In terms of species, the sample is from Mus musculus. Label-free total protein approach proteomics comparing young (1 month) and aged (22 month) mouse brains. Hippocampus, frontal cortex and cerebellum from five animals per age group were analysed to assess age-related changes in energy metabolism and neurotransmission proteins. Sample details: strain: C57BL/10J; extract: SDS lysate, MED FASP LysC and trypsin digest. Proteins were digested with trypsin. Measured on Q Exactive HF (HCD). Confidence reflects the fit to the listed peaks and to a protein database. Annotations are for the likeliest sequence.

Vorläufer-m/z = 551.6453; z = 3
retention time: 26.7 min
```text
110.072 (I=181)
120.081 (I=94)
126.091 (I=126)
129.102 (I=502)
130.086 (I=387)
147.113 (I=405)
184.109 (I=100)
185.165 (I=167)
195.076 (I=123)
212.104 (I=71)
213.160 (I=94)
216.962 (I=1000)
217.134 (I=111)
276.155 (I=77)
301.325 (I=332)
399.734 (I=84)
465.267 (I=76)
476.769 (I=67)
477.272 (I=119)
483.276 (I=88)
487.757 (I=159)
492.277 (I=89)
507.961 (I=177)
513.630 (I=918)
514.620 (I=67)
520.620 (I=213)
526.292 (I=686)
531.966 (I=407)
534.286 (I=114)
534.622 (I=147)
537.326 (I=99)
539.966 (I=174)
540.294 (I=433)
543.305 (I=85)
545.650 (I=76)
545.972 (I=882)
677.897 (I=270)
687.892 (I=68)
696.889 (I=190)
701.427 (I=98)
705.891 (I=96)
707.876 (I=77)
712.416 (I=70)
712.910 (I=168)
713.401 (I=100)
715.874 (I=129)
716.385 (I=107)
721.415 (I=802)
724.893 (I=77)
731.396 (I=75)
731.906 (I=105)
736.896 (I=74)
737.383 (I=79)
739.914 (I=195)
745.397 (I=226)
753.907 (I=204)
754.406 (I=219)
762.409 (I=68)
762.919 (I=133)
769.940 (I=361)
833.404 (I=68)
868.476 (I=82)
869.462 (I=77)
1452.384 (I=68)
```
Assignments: 129.102 (y1-H2O) | 130.086 (y1-NH3) | 147.113 (y1) | 184.109 (a2) | 195.076 (b2-NH3) | 212.104 (b2) | 513.630 (y14+++) | 543.305 (y10++) | 545.972 (precursor-NH3+++) | 677.897 (y12++) | 701.427 (y6) | 712.416 (y13-H2O++) | 712.910 (y13-NH3++) | 721.415 (y13++) | 745.397 (b14-NH3++) | 753.907 (b14++) | 754.406 (b14++ M+1) | 769.940 (y14++)
Suggested sequence: NPSLRAQGQIRSPTK
Match confidence: good, 90%
Mods: none
Precursor error: +1.4 ppm
Cleavages seen: 6 of 14
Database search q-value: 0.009
Protein match: Adenylyl cyclase-associated protein 2 (Cap2, Q9CYT6)
Position in protein: 289-303
Precursor neutral mass: 1651.914 Da